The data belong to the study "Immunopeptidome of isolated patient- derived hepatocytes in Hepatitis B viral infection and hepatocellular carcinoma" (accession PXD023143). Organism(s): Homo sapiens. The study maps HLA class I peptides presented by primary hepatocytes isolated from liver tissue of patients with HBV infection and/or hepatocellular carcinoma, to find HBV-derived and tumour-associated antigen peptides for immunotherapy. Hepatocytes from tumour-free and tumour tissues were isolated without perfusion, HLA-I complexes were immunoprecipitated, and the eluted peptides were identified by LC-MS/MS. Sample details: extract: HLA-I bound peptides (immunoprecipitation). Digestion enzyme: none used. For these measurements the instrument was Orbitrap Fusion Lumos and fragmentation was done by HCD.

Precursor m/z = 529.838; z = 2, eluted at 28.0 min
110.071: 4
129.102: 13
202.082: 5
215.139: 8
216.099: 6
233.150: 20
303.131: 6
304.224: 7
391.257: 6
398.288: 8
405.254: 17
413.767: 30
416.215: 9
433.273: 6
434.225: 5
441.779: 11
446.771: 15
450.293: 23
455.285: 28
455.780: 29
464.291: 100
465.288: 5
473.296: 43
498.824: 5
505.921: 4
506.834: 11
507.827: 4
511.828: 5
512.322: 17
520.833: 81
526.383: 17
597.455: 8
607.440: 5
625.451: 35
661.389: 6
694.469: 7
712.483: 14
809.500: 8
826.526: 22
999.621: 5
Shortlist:
- RKIKVSNTL 99%
Monoisotopic mass: 1057.6608 Da
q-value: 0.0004
From protein: V-type proton ATPase subunit E 1 (ATP6V1E1, P36543)
Taxon: Homo sapiens
Marked peaks: 202.08 SN internal, 215.14 y2-H2O, 216.10 NT internal, 233.15 y2, 303.13 SNT internal, 304.22 b5-H2O^2, 398.29 b3, 405.25 b7-NH3^2, 413.77 b7^2, 416.22 y4-H2O, 434.23 y4, 455.29 b8-H2O^2, 455.78 b8-NH3^2, 464.29 b8^2, 520.83 precursor-H2O^2, 526.38 b4, 597.46 a5, 607.44 b5-H2O, 625.45 b5, 661.39 y6, 694.47 b6-H2O, 712.48 b6, 809.50 b7-NH3, 826.53 b7